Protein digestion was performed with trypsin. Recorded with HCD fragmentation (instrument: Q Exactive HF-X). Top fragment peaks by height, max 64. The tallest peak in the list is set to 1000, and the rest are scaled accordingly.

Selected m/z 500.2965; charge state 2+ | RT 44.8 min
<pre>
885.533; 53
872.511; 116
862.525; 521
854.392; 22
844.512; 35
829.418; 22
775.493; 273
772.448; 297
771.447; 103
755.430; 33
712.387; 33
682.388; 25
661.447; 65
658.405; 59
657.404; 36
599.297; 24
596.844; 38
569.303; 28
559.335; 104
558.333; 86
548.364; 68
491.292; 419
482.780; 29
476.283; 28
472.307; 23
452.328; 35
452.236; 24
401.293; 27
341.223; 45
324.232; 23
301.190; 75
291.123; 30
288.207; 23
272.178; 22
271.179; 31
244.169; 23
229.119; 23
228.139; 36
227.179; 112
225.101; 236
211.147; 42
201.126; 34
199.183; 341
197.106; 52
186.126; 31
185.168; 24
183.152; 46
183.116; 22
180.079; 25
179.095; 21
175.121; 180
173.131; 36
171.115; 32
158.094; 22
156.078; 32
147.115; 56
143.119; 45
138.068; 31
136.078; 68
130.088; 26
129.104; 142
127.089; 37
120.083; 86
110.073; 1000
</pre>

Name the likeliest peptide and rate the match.
1) HSNLFLIR, very strong, 99%

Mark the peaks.
175.12 y1
288.21 y2
401.29 y3
548.36 y4
661.45 y5
775.49 y6
862.53 y7
225.10 b2
599.30 b5
712.39 b6
158.09 y1-NH3
271.18 y2-NH3
844.51 y7-H2O
197.11 a2
491.29 p-H2O²⁺
228.14 NL internal
110.07 immonium H
120.08 immonium F
Probable co-eluting peptide: LLNVSGIGPK, 2+, precursor 499.31. Ions: y1 147.12, b2 227.18, y2 244.17, y3 301.19, b3 341.22, y6 558.33, y7 657.40, y8 771.45